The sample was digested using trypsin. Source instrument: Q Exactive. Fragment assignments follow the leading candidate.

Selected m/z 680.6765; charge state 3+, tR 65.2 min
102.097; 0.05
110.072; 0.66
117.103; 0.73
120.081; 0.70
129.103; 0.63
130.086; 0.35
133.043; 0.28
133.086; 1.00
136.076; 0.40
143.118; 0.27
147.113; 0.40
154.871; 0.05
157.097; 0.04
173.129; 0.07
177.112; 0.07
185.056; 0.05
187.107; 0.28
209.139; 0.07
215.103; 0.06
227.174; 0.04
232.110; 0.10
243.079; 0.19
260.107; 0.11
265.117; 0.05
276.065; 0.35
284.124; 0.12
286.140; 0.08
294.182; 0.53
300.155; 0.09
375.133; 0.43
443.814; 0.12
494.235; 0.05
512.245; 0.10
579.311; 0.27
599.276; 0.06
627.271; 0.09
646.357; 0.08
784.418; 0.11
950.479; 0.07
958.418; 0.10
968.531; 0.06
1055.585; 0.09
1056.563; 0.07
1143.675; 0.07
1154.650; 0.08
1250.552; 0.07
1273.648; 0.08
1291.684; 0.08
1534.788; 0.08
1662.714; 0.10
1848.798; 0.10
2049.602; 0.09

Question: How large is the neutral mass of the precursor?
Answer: It is 2039.008 Da, since (m/z − 1.00728) × 3 gives that value.

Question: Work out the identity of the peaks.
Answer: 147.113 [y1 +K], 294.182 [y2 +F], 579.311 [y5 +ADV], 968.531 [y8 +YLI], 1055.585 [y9 +S], 1154.650 [y10 +V], 1291.684 [y11 +H], 646.357 [y11²⁺], 260.107 [b2 +VC(+57.02)], 375.133 [b3 +D], 129.103 [y1-H2O], 130.086 [y1-NH3], 232.110 [a2], 187.107 [internal VS], 215.103 [internal DV], 227.174 [internal LI], 276.065 [internal C(+57.02)D], 286.140 [internal ADV], 300.155 [internal IAD], 110.072 [immonium H], 120.081 [immonium F], 133.043 [immonium C(cam)], 136.076 [immonium Y]

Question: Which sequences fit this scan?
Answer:
- VC(+57.02)DVSSTHVSYLIADVFK [0.99]